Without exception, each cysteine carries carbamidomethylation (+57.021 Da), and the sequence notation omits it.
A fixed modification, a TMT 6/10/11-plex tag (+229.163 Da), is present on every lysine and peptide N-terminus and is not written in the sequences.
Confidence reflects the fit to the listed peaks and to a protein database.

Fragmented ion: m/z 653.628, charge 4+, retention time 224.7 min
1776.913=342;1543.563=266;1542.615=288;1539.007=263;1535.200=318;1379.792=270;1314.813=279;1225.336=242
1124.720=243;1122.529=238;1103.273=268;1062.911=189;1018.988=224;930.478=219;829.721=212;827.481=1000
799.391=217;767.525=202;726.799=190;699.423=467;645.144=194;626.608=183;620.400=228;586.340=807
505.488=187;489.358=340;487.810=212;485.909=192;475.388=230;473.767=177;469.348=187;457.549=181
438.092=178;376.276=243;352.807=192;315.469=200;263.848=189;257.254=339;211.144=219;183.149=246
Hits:
1. LNELQPLISQLQAENAMLK, high
Modified residues: only the fixed ones | Elemental formula: C110[13C]8H201N27[15N]2O34S | Calculated mass: 2610.4821 Da | Matched intensity: 28% | Backbone bonds with an ion: 6 of 18 | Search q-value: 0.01
Peak labels: 376.276 = y1 | 489.358 = y2 | 586.340 = b3 | 620.400 = y3 | 699.423 = b4 | 827.481 = b5

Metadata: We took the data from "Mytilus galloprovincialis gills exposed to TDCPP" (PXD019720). Sample from Mytilus galloprovincialis. Conditions of this sample: run type: fraction series; material: gills; mixed conditions: control, solvent control (acetone) and TDCPP 10 µg/L at 7 and 28 days; extract: high pH reversed-phase peptide fraction; fraction: fraction 7. The digestion used trypsin. Source instrument: LTQ Orbitrap Elite.